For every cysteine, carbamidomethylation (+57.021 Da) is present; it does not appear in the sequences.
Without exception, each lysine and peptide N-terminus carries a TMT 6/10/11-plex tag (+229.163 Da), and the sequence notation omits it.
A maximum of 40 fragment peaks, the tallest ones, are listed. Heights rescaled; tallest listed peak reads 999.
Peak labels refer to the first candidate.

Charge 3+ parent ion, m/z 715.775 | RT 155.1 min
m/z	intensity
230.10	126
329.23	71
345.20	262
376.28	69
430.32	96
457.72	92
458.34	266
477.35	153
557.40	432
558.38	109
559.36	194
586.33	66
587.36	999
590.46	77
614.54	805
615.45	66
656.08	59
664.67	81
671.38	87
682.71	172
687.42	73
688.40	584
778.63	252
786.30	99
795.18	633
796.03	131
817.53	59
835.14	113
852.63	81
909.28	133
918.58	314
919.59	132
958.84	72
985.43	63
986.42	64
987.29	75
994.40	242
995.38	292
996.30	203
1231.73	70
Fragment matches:
m/z 329.23: b1
m/z 376.28: y1
m/z 457.72: b4^2+
m/z 477.35: y2
m/z 557.40: b3
m/z 558.38: b3 13C
m/z 590.46: y3
m/z 614.54: b7^2+
m/z 656.08: b8-18^2+
m/z 664.67: b8^2+
m/z 687.42: y4-17
m/z 778.63: b10^2+
m/z 795.18: y10^2+
m/z 817.53: y5
m/z 835.14: b11^2+
m/z 852.63: y11^2+
m/z 909.28: y12^2+
m/z 918.58: y6
m/z 919.59: y6 13C
m/z 1231.73: y9
First choice: VIDKPTDTLNITK
How sure: 99%
Other contenders: none
Mods: only the fixed ones
Theoretical neutral mass: 2144.3025 Da
Explained intensity: 48%
Order not shown by the fragments: P5-D7, L9-N10

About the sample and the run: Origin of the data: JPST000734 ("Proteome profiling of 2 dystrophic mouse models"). The sample is from Mus musculus. Recorded for this sample: strain: C57BL/6 background; material: tibialis anterior muscle; health: mixed: healthy and Duchenne muscular dystrophy models; time: 80 weeks of age; multiplexed genotypes: wild type, mdx, mdx52 (3 mice each). Peptides were produced with trypsin as the protease. Peptides were fragmented with CID and the spectra were recorded on Q Exactive. Fragment m/z values are accurate only to about 0.5.